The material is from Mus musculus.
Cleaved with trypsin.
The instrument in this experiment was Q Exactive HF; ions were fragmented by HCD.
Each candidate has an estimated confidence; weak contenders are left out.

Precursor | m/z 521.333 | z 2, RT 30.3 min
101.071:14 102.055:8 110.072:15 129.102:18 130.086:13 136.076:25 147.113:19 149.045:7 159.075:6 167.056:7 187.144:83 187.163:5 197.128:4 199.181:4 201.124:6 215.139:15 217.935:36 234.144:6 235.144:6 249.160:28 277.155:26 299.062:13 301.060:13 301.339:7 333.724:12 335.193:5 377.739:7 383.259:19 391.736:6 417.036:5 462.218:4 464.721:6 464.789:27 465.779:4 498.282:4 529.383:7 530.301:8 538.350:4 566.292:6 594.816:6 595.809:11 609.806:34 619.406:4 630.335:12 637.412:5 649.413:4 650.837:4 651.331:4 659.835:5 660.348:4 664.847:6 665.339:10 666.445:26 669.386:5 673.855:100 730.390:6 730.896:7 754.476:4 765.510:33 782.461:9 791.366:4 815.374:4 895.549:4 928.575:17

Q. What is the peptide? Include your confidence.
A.
1. IYVHRLIK: 0.99

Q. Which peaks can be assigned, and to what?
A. [(110.07, "imm H"), (129.10, "y1-H2O"), (130.09, "y1-NH3"), (136.08, "imm Y"), (147.11, "y1"), (249.16, "a2"), (277.16, "b2"), (333.72, "y5++"), (335.19, "b5++"), (383.26, "y6++"), (391.74, "b6++"), (464.79, "y7++"), (529.38, "y4"), (649.41, "y5-NH3"), (666.45, "y5"), (669.39, "b5"), (754.48, "a6"), (765.51, "y6"), (782.46, "b6"), (895.55, "b7"), (928.58, "y7")]

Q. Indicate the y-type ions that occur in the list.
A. y1, y4, y5, y6 and y7.

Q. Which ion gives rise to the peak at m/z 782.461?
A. m/z 782.461: b6, the first 6 residues (IYVHRL), charge 1+.

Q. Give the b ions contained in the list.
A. b2, b5, b6 and b7.